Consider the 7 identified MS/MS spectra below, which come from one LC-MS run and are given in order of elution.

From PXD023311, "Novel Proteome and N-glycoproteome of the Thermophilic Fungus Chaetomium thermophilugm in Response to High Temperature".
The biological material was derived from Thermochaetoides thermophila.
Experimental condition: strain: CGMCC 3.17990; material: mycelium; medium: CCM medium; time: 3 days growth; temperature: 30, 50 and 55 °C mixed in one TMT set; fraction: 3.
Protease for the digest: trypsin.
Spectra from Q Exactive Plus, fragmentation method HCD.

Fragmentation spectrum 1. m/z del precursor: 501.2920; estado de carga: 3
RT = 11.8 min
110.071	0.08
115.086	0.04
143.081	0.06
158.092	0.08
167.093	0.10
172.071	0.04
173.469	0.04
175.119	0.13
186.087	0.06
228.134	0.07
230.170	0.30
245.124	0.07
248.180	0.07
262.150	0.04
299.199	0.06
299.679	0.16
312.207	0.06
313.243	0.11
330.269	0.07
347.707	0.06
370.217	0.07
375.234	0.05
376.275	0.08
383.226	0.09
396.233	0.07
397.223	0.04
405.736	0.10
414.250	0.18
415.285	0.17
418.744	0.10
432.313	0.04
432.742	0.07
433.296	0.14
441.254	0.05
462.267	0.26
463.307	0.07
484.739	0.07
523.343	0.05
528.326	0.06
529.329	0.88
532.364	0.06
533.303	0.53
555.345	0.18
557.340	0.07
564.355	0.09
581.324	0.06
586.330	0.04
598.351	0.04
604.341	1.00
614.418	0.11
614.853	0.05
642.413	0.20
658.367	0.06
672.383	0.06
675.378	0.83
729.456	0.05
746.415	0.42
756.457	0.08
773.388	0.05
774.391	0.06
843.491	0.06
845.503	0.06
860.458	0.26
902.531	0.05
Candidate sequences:
- K[+229.1629]GNLNAAAASLSR (98%)
Calculated monoisotopic mass: 1500.8575 Da | Explained intensity: 71% | From protein: Putative transporter protein (CTHT_0019260, G0S312) | Precursor neutral mass: 1500.854 Da | Stretches of unproven order: K1-G2
Peak labels: [(115.086, "int. AA-CO"), (143.081, "int. AA"), (158.092, "y1-NH3+"), (172.071, "int. GN"), (175.119, "y1+"), (186.087, "int. NA"), (228.134, "int. NL"), (230.170, "cleaved tag"), (245.124, "y2-NH3+"), (262.150, "y2+"), (330.269, "a1+"), (370.217, "b5-NH3++"), (375.234, "y3+"), (405.736, "b6-NH3++"), (414.250, "b6++"), (415.285, "b2+"), (441.254, "b7-NH3++"), (462.267, "y4+"), (529.329, "b3+"), (533.303, "y5+"), (586.330, "y6-H2O+"), (604.341, "y6+"), (614.418, "a4+"), (642.413, "b4+"), (675.378, "y7+"), (746.415, "y8+"), (756.457, "b5+"), (860.458, "y9+")]

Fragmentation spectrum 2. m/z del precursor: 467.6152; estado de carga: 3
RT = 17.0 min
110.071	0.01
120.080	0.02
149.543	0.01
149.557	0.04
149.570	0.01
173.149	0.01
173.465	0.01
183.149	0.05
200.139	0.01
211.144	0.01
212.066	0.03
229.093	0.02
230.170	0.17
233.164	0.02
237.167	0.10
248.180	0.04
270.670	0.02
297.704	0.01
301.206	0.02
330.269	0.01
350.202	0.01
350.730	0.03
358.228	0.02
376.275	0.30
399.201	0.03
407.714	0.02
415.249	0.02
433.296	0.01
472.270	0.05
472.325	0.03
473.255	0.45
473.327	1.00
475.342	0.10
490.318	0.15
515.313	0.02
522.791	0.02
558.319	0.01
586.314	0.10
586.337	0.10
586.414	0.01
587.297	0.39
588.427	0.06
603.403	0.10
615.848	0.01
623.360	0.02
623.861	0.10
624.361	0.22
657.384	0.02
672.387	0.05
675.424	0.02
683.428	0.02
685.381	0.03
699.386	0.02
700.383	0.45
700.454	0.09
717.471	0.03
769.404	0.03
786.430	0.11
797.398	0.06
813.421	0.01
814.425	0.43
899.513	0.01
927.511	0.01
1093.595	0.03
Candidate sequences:
- [+229.1629]-AGDINNLPK[+229.1629] at M+1 (99%)
Calculated monoisotopic mass: 1398.8237 Da | Explained intensity: 64% | From protein: E3 ubiquitin-protein ligase RSP5 (RSP5, G0S9J5) | Precursor neutral mass: 1399.824 Da (M+1 peak) | Stretches of unproven order: none
Peak labels: [(183.149, "int. LP-CO"), (211.144, "int. LP"), (229.093, "int. NN"), (230.170, "cleaved tag"), (237.167, "y2++"), (301.206, "b1+"), (350.730, "y4++"), (358.228, "b2+"), (376.275, "y1+"), (473.255, "b3+"), (473.327, "y2+"), (586.337, "b4+"), (586.414, "y3+"), (672.387, "a5+"), (683.428, "y4-NH3+"), (700.383, "b5+"), (700.454, "y4+"), (786.430, "a6+"), (797.398, "b6-NH3+"), (814.425, "b6+"), (899.513, "a7+"), (927.511, "b7+")]

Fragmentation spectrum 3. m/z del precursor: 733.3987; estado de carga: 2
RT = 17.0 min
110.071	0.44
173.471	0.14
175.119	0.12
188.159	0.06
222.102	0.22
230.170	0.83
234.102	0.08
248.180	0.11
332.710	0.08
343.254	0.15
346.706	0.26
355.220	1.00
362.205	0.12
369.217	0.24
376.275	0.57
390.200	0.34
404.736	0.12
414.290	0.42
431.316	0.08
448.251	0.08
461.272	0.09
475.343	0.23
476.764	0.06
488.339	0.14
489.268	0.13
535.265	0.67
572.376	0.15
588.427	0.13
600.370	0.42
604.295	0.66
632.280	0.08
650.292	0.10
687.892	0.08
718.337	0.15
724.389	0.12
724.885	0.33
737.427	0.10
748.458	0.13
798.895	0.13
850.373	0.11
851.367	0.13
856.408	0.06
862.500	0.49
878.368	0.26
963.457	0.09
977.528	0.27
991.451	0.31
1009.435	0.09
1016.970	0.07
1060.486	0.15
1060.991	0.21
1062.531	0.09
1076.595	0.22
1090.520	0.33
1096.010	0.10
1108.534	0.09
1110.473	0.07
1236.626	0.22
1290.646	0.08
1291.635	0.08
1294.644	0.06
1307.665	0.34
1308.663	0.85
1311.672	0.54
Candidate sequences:
- [+229.1629]-C[+57.0215]VDNC[+57.0215]LVK[+229.1629] (99%)
Calculated monoisotopic mass: 1464.7835 Da | Explained intensity: 41% | From protein: UDP-N-acetylglucosamine diphosphorylase (CTHT_0058610, G0SCW5) | Precursor neutral mass: 1464.783 Da | Stretches of unproven order: none
Peak labels: [(230.170, "cleaved tag"), (362.205, "a1+"), (376.275, "y1+"), (390.200, "b1+"), (461.272, "a2+"), (475.343, "y2+"), (489.268, "b2+"), (588.427, "y3+"), (604.295, "b3+"), (718.337, "b4+"), (724.389, "p-H2O++"), (724.885, "p-NH3++"), (748.458, "y4+"), (850.373, "a5+"), (862.500, "y5+"), (878.368, "b5+"), (963.457, "a6+"), (977.528, "y6+"), (991.451, "b6+"), (1062.531, "a7+"), (1076.595, "y7+"), (1090.520, "b7+")]

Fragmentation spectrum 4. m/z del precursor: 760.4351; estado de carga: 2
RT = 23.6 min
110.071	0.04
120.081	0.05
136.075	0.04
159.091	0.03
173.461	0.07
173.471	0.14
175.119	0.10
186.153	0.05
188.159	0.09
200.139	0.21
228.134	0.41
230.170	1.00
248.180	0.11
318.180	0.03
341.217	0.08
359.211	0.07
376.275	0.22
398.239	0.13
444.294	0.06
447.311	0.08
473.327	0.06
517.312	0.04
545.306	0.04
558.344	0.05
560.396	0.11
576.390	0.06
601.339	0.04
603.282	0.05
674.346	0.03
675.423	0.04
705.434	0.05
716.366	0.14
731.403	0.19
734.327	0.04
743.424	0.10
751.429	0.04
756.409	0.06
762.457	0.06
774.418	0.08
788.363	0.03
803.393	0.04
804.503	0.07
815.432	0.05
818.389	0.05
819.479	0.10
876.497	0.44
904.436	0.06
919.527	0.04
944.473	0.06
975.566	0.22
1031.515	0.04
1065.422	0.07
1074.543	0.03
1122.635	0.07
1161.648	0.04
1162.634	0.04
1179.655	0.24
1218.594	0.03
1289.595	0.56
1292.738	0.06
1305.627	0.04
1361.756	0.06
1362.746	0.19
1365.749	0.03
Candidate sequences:
- [+229.1629]-ELEDVESLK[+229.1629] (90%)
Calculated monoisotopic mass: 1518.8547 Da | Explained intensity: 27% | From protein: NmrA-like domain-containing protein (CTHT_0072310, G0SFV9) | Precursor neutral mass: 1518.856 Da | Stretches of unproven order: L2-E3
Peak labels: [(230.170, "cleaved tag"), (359.211, "b1+"), (376.275, "y1+"), (576.390, "y3+"), (601.339, "b3+"), (705.434, "y4+"), (716.366, "b4+"), (751.429, "p-H2O++"), (804.503, "y5+"), (815.432, "b5+"), (919.527, "y6+"), (944.473, "b6+"), (1031.515, "b7+"), (1161.648, "y8+")]

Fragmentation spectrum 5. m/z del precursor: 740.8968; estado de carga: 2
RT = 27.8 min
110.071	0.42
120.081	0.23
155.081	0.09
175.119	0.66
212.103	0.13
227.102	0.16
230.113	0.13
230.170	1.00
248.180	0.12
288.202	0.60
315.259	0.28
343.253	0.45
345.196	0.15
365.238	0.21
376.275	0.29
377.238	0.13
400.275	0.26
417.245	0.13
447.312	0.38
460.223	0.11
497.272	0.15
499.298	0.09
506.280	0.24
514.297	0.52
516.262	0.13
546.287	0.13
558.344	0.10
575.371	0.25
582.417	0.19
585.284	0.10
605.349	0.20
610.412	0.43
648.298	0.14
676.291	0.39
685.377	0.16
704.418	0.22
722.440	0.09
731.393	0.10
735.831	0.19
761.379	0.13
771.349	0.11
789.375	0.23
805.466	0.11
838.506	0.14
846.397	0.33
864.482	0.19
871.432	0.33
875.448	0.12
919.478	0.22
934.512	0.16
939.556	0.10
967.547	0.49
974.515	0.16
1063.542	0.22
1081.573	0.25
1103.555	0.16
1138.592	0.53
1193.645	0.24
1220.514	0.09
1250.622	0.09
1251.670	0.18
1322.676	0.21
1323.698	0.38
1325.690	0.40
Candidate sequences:
- [+229.1629]-FEVVTEELER at M+1 (99%)
Calculated monoisotopic mass: 1478.7820 Da | Explained intensity: 26% | From protein: Very long-chain fatty acid transport protein (CTHT_0047700, G0SAT4) | Precursor neutral mass: 1479.779 Da (M+1 peak) | Stretches of unproven order: L8-E9
Peak labels: [(120.081, "F immonium"), (175.119, "y1+"), (230.170, "cleaved tag"), (377.238, "b1+"), (417.245, "y3+"), (506.280, "b2+"), (546.287, "y4+"), (605.349, "b3+"), (704.418, "b4+"), (731.393, "p-H2O++"), (805.466, "b5+"), (875.448, "y7+"), (934.512, "b6+"), (974.515, "y8+"), (1063.542, "b7+"), (1103.555, "y9+")]

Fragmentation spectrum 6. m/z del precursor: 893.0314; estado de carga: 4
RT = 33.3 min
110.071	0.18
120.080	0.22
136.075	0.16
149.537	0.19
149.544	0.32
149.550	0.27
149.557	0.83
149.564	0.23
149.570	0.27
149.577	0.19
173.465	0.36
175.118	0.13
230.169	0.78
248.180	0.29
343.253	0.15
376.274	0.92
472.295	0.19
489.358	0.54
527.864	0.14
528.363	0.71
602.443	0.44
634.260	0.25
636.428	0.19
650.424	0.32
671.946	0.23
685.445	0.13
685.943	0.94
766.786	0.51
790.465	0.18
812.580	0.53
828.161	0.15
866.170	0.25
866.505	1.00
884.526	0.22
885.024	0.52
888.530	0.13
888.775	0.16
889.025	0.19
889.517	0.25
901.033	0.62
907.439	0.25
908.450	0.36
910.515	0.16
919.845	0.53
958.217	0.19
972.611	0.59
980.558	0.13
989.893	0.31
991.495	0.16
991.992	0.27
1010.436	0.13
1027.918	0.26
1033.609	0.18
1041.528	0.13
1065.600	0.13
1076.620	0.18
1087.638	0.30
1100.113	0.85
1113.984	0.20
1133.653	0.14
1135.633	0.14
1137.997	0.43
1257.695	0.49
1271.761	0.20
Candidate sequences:
- [+229.1629]-LQ[+0.9840]ILK[+229.1629]PFAPWDGK[+229.1629]DAIDC[+57.0215]PILIK[+229.1629] (99%)
Calculated monoisotopic mass: 3568.0914 Da | Explained intensity: 60% | From protein: Aconitate hydratase, mitochondrial (CTHT_0048840, G0SB45) | Precursor neutral mass: 3568.096 Da | Stretches of unproven order: I3-K5, P6-F7, P9-D11, G12-D14, P19-I20
Peak labels: [(120.080, "F immonium"), (230.169, "cleaved tag"), (343.253, "b1+"), (376.274, "y1+"), (472.295, "b2+"), (489.358, "y2+"), (528.363, "b5++"), (602.443, "y3+"), (650.424, "b7++"), (685.943, "b8++"), (766.786, "b14+++"), (790.465, "b15+++"), (812.580, "y5+"), (828.161, "b16+++"), (866.505, "b17+++"), (885.024, "b11++"), (888.530, "p-H2O++++"), (888.775, "p-NH3++++"), (889.025, "p-NH3++++ 13C"), (901.033, "y12++"), (919.845, "b18+++"), (972.611, "y6+"), (989.893, "b20+++"), (1087.638, "y7+"), (1100.113, "y15++"), (1135.633, "y16++"), (1257.695, "y18++"), (1271.761, "y9+")]

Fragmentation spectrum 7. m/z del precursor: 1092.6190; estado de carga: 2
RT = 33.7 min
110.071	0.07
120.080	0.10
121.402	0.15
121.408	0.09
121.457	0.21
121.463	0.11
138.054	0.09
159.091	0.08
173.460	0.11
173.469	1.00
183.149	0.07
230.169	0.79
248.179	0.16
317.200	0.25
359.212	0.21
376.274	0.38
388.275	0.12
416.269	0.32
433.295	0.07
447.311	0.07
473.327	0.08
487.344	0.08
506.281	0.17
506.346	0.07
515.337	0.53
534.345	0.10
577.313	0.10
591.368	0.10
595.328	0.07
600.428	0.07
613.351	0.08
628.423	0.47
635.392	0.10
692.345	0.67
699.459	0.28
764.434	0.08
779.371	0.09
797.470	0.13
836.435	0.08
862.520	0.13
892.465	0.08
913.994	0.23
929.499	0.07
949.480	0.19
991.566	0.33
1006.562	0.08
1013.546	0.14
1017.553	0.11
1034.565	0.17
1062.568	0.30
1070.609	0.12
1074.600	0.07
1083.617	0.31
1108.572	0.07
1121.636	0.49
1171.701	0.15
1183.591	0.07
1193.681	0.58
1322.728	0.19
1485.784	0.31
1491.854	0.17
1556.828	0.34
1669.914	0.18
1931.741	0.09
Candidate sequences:
- [+229.1629]-SVVIAYEPIWAIGTGK[+229.1629] with a sodium ion in place of a proton (+21.982 Da); the site is not settled (90%)
From protein: Triosephosphate isomerase (CTHT_0025650, G0S613) | Precursor neutral mass: 2183.223 Da
Peak labels: [(159.091, "W immonium"), (230.169, "cleaved tag"), (317.200, "b1+"), (376.274, "y1+"), (388.275, "a2+"), (416.269, "b2+"), (433.295, "y2+"), (487.344, "a3+"), (515.337, "b3+"), (534.345, "y3+"), (591.368, "y4+"), (600.428, "a4+"), (628.423, "b4+"), (699.459, "b5+"), (862.520, "b6+"), (1013.546, "b7+"), (1083.617, "p-H2O++"), (1171.701, "y9+"), (1322.728, "y10+"), (1485.784, "y11+"), (1556.828, "y12+"), (1669.914, "y13+")]